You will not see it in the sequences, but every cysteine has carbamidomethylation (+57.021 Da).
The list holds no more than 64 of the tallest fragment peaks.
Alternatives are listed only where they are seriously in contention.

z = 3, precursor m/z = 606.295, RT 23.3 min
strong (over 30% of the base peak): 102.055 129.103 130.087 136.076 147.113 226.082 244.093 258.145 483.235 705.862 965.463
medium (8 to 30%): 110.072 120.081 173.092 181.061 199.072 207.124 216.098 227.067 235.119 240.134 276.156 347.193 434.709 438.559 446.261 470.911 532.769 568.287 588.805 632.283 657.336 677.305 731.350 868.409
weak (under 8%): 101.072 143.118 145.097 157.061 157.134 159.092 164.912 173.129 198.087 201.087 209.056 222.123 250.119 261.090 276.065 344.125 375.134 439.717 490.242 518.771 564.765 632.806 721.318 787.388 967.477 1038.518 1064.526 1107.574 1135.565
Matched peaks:
y(1): 147.113
y(2): 276.156
y(3): 347.193
y(4): 446.261
y(6): 721.318
y(10) 2+: 588.805
y(11) 2+: 657.336
y(12) 2+: 705.862
y(12) 3+: 470.911
y(13) 2+: 787.388
b(2): 244.093
y(1)-H2O: 129.103
y(1)-NH3: 130.087
y(2)-H2O: 258.145
b(2)-H2O: 226.082
b(2)-NH3: 227.067
b(7)-H2O 2+: 439.717
b(8)-H2O 2+: 490.242
b(11)-H2O 2+: 677.305
a(1): 102.055
a(2): 216.098
int AE-CO: 173.092
int AE: 201.087
int PH-CO: 207.124
int PH: 235.119
int CD: 276.065
int VCD: 375.134
H immonium: 110.072
Y immonium: 136.076
Putative IDs:
* ENYPHVRTVCDVAEK (confident, 99%)
Modified residues: only the fixed ones
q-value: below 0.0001
Protein: Perilipin-3 (Plin3, Q9DBG5)
Species: Mus musculus

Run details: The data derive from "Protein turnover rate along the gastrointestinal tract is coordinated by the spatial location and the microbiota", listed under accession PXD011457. This one is from Mus musculus. Conditions of this sample: fraction: SAX fraction pH 3. Proteolysis was carried out with trypsin. Note that fragmentation was by HCD.